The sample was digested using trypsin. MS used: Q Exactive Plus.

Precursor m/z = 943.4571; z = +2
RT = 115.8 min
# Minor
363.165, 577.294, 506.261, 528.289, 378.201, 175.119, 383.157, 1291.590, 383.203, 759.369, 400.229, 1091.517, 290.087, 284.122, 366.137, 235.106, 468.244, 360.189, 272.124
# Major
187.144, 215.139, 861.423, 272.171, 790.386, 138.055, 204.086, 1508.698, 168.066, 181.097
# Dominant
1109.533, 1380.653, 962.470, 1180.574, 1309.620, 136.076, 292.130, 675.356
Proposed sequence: TLYQAEAFTADFQQPR
Estimated confidence: very strong, 99%
Also possible: none
Molecular formula: C85H124N22O27
Precursor mass error: -0.5 ppm
Intensity explained: 89%
Order not shown by the fragments: T1-L2
Ions assigned: y1 at 175.12; y2 at 272.17; y3 at 400.23; y4 at 528.29; y5 at 675.36; y6 at 790.39; y7 at 861.42; y8 at 962.47; y9 at 1109.53; y10 at 1180.57; y11 at 1309.62; y12 at 1380.65; y13 at 1508.70; b2 at 215.14; b3 at 378.20; b4 at 506.26; b5 at 577.29; y3-NH3 at 383.20; y9-H2O at 1091.52; y11-H2O at 1291.59; b3-H2O at 360.19; b7-H2O at 759.37; a2 at 187.14; AEA internal at 272.12; YQ internal at 292.13; YQA internal at 363.17; immonium Y at 136.08